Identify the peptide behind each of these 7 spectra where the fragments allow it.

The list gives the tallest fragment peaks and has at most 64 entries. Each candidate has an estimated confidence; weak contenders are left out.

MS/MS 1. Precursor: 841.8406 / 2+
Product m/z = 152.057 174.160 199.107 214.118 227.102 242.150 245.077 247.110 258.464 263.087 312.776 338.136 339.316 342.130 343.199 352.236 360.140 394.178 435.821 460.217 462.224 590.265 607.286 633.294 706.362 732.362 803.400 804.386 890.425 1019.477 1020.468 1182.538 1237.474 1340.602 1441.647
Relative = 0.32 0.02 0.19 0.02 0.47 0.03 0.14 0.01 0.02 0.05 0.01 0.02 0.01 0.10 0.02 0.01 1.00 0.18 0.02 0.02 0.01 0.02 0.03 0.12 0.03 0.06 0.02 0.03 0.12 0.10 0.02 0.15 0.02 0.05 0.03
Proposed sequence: FVM(ox)VNVEDDEEPED [90%]
Formula: C70H103N15O31S
Mass error: +0.1 ppm
Precursor neutral mass: 1681.667 Da
Ions assigned: {"y2": 263.087, "y3": 360.140, "b3": 394.178, "b5": 607.286, "b6": 706.362, "y2-H2O": 245.077, "y3-H2O": 342.130, "b5-NH3": 590.265, "int. EP-CO": 199.107, "int. VN": 214.118, "int. EP": 227.102, "int. VM(ox)": 247.110}

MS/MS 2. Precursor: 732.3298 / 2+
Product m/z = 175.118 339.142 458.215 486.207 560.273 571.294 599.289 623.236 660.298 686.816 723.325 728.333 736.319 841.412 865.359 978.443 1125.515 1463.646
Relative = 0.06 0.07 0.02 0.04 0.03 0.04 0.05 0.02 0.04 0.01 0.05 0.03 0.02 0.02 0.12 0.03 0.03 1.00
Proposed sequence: GSH(cam)FIELC(cam)C(cam)QR [75%]
Precursor neutral mass: 1462.645 Da
Ions assigned: {"y1": 175.118, "y4": 623.236, "y5": 736.319, "y6": 865.359, "y7": 978.443, "y8": 1125.515, "y9++": 660.298, "b3": 339.142, "b4": 486.207, "b5": 599.289, "b6": 728.333, "b7": 841.412, "a4": 458.215, "a5": 571.294, "prec-H2O++": 723.325, "prec": 1463.646}

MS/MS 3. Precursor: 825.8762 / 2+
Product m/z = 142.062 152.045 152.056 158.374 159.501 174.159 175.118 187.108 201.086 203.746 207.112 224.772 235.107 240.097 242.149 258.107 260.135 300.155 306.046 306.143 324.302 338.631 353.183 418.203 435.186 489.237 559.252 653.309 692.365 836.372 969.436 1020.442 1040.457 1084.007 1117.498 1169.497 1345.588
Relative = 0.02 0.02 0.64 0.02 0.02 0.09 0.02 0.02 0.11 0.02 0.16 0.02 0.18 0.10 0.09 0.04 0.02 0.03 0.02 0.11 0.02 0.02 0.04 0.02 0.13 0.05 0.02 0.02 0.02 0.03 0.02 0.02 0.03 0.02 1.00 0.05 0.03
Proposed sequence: unidentified
Precursor neutral mass: 1649.738 Da

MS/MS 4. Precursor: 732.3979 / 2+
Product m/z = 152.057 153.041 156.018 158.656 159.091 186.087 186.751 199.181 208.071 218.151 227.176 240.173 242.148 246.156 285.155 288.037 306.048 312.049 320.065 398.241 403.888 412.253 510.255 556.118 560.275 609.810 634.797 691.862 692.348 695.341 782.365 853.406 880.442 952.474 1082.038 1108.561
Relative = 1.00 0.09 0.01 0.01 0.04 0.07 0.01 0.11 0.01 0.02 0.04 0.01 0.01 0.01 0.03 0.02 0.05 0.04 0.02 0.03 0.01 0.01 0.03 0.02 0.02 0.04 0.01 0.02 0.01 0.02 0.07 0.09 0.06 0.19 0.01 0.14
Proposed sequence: LLQGVVASGQYEAK picked at isotope +1 [99%]
Formula: C65H107N17O21
Precursor neutral mass: 1462.781 Da (M+1 peak)
Ions assigned: {"y2": 218.151, "y4": 510.255, "y6": 695.341, "y7": 782.365, "y8": 853.406, "y9": 952.474, "y11": 1108.561, "b2": 227.176, "b4": 412.253, "y12-H2O++": 609.810, "a2": 199.181, "int. QGV": 285.155, "int. LQGV": 398.241}

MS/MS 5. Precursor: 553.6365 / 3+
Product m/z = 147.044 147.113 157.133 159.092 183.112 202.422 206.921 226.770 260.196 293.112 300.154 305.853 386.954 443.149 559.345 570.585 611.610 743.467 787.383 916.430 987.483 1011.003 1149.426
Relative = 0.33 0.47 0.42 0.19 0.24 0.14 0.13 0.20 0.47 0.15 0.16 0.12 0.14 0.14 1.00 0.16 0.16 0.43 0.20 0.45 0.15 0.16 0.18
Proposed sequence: VSRESLN(deam)EAIAEVLK [80%]
Precursor neutral mass: 1657.888 Da
Ions assigned: {"y1": 147.113, "y2": 260.196, "y5": 559.345, "y7": 743.467, "b8": 916.430, "b9": 987.483, "int. AEV": 300.154}

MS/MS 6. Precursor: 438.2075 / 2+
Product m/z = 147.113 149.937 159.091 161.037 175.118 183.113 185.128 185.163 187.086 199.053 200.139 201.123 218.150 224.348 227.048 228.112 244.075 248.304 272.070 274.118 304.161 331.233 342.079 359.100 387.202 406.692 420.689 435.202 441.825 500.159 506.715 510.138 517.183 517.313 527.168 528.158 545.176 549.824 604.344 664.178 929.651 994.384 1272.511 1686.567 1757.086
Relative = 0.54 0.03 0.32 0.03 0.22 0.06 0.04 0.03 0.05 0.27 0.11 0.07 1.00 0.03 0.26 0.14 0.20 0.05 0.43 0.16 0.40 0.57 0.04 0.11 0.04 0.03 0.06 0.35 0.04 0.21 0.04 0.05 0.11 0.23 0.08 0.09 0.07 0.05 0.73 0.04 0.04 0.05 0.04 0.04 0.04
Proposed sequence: C(cam)Q(-nh3)SWLAK [90%]
Formula: C39H58N10O11S
Mass error: -0.3 ppm
Precursor neutral mass: 874.400 Da
Ions assigned: {"y1": 147.113, "y2": 218.150, "y3": 331.233, "y4": 517.313, "y5": 604.344, "b2": 272.070, "b3": 359.100, "b4": 545.176, "y2-H2O": 200.139, "y2-NH3": 201.123, "b3-NH3": 342.079, "b4-H2O": 527.168, "b4-NH3": 528.158, "a2": 244.075, "a4": 517.183, "int. LA": 185.128, "int. SW": 274.118, "int. SWL": 387.202, "imm(W)": 159.091}

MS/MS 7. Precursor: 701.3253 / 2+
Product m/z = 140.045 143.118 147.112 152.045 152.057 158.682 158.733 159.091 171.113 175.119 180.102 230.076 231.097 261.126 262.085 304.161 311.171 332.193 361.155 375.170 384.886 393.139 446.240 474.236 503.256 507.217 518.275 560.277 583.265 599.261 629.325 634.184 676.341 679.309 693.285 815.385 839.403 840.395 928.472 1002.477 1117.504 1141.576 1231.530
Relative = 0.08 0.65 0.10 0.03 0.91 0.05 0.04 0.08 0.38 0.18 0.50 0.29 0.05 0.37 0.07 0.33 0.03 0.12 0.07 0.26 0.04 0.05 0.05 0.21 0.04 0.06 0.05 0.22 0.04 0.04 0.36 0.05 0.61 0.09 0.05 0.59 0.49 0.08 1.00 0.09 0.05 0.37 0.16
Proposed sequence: AVNDYYGTWGQK [99%]
Formula: C64H88N16O20
Mass error: -0.0 ppm
Precursor neutral mass: 1400.636 Da
Ions assigned: {"y1": 147.112, "y3": 332.193, "y4": 518.275, "y6": 676.341, "y7": 839.403, "y8": 1002.477, "y9": 1117.504, "y10": 1231.530, "b2": 171.113, "a2": 143.118, "int. NDY": 393.139, "imm(W)": 159.091}

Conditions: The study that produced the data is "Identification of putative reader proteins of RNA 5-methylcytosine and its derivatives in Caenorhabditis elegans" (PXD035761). Sample species: Caenorhabditis elegans. Peptides were produced with trypsin as the protease. Recorded on Q Exactive. The software merged each recognised isotope cluster into one peak at charge 1.